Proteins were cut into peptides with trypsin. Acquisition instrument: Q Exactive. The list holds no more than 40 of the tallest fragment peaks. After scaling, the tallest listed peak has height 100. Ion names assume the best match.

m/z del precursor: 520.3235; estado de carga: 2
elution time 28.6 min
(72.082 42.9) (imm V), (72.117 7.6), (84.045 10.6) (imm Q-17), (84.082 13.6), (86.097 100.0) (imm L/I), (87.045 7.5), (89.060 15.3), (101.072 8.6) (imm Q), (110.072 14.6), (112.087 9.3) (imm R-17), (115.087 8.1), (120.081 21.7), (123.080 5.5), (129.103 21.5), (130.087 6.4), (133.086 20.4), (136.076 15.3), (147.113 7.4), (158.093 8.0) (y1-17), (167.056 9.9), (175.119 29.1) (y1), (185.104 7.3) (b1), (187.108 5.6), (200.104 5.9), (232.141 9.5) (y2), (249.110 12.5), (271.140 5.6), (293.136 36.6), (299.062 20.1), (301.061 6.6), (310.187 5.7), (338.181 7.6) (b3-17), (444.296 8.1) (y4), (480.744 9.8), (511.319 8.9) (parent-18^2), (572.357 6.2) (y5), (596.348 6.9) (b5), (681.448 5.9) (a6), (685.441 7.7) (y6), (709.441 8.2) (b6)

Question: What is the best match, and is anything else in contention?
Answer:
#1 [Formyl]-RGLLQLVGR, high

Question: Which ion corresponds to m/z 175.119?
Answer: The peak at m/z 175.119 comes from y1, that is, the last residue (R), charge 1+.

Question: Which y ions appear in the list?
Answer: y1, y2, y4, y5 and y6.